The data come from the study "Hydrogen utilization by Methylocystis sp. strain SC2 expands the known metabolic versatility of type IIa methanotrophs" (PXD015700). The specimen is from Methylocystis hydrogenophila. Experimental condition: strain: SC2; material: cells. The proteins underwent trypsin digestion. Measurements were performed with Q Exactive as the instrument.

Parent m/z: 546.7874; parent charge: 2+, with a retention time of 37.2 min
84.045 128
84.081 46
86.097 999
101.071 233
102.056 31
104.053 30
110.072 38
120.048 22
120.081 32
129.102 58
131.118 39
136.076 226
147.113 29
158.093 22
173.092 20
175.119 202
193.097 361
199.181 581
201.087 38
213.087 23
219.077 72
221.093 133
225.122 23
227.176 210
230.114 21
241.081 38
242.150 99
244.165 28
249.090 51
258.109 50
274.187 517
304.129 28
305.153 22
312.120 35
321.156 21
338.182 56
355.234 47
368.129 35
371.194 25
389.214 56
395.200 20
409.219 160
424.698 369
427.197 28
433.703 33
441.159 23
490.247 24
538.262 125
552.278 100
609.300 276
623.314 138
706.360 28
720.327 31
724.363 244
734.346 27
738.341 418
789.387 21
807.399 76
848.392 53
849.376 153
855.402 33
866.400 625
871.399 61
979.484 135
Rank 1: ILQEAEAYR - very high, 99%
PTMs: none; Molecular formula: C48H77N13O16; Theoretical neutral mass: 1091.5611 Da; Mass error: -0.8 ppm; Share of listed intensity explained: 69%; Backbone bonds with an ion: 8 of 8; Precursor neutral mass: 1091.560 Da; Order not fixed by the main ion series: none
Assigned peaks: imm(E-H2O) at 84.045; imm(L/I) at 86.097; imm(Q) at 101.071; imm(E) at 102.056; imm(Y) at 136.076; y(1)-NH3 at 158.093; int(EA-CO) at 173.092; y(1) at 175.119; a(2) at 199.181; int(EA) at 201.087; b(2) at 227.176; int(QE-CO) at 230.114; int(LQ) at 242.150; int(QE) at 258.109; y(5)++ at 305.153; y(2)-NH3 at 321.156; y(2) at 338.182; b(3) at 355.234; int(LQE) at 371.194; y(3) at 409.219; y(7)-H2O++ at 424.698; y(7)++ at 433.703; y(8)++ at 490.247; y(4) at 538.262; y(5) at 609.300; y(6)-H2O at 720.327; y(6) at 738.341; y(7)-H2O at 848.392; y(7)-NH3 at 849.376; y(7) at 866.400; y(8) at 979.484
Likely also present: GYM[Oxidation]TAYDVR, 2+, precursor 546.24. Ions: b(2) at 221.093; y(2) at 274.187; b(3) at 368.129; y(3) at 389.214; y(4) at 552.278; y(5) at 623.314; y(6) at 724.363; y(7) at 871.399